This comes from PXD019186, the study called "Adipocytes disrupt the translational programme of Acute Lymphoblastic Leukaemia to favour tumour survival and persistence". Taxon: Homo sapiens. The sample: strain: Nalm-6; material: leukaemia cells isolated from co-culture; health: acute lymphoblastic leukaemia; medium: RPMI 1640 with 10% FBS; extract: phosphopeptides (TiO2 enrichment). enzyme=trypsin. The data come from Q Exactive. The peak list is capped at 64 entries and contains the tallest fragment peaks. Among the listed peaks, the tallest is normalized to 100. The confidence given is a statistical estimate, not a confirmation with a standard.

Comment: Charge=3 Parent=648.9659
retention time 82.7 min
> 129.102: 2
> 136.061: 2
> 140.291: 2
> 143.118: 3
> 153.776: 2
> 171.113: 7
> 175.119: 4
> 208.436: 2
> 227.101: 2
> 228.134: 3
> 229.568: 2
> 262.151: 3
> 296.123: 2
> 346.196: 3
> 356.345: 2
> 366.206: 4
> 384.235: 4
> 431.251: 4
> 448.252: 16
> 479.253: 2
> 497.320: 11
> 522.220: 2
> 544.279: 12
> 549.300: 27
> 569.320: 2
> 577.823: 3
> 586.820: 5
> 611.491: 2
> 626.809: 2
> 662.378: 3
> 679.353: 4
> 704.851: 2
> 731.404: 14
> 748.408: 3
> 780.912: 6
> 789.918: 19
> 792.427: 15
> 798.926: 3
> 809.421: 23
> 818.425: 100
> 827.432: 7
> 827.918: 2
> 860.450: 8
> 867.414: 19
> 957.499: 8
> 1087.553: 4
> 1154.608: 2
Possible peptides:
1. LGGLRPES(+79.97)PES(+79.97)LTSVSR - confident
PTMs: phosphorylation on S8 and phosphorylation on S11 | Theoretical neutral mass: 1943.8755 Da | Cleavages seen: 8 of 16 | Protein: Coiled-coil domain-containing protein 86 (CCDC86, Q9H6F5) | Residues: 11-27 | Species: Homo sapiens | Residues the ladder does not order: L1-G2, L4-R5, P6-S11, S14-V15
Annotation: 143.118 (a2) | 171.113 (b2) | 175.119 (y1) | 228.134 (b3) | 262.151 (y2) | 366.206 (y7-H3PO4 2+) | 384.235 (GGLR internal) | 448.252 (y4) | 479.253 (y9-H3PO4 2+) | 497.320 (b5) | 549.300 (y5) | 662.378 (y6) | 731.404 (y7-H3PO4) | 860.450 (y8-H3PO4) | 867.414 (y16-H3PO4 2+) | 957.499 (y9-H3PO4)